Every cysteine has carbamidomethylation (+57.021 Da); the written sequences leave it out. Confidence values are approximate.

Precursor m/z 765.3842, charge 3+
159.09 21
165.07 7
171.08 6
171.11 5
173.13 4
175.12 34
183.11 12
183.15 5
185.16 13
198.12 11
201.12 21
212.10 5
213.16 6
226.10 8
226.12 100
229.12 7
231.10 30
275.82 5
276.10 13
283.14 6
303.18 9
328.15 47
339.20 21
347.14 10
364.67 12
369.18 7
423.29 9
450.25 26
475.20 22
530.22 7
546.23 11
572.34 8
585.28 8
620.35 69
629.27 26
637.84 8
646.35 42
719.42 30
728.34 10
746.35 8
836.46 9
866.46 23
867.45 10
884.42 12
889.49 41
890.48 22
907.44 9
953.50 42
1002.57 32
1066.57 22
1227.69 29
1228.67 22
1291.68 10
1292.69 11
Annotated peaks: 226.12 = int(PQ), 620.35 = y5, 953.50 = y8, 646.35 = y11++, 889.49 = y8-CH4SO, 175.12 = y1, 1002.57 = y9-CH4SO, 719.42 = y6, 1227.69 = y11-CH4SO, 450.25 = y3, 629.27 = b6-H2O, 866.46 = y7, 475.20 = b4, 1066.57 = y9, 201.12 = int(TV), 339.20 = int(PQL), 276.10 = b2, 183.11 = int(TV-H2O), 546.23 = b5, 198.12 = int(PQ-CO), 1292.69 = y11 isotope, 347.14 = b3, 728.34 = b7-H2O, 1291.68 = y11, 303.18 = y2, 746.35 = b7, 229.12 = int(VE), 283.14 = b3-CH4SO, 171.11 = int(GL), 212.10 = b2-CH4SO, 173.13 = int(TV-CO)
Interpretation: M[Oxidation]QAQATVEGAPQLSM[Oxidation]VGLFQR (99%)
Modifications: oxidation on M1 and oxidation on M15
Formula: C97H160N28O32S2
Calculated mass: 2293.1195 Da
Error: +4.9 ppm
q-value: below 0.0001
Order not shown by the fragments: M1-Q2, T6-V7, E8-A10, P11-Q12, G17-L18

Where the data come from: This sample is of Mus musculus origin. Experimental condition: strain: GAN-KP gastric cancer cells; material: extracellular vesicles from conditioned medium. Proteins were digested with trypsin. Data acquired on Q Exactive.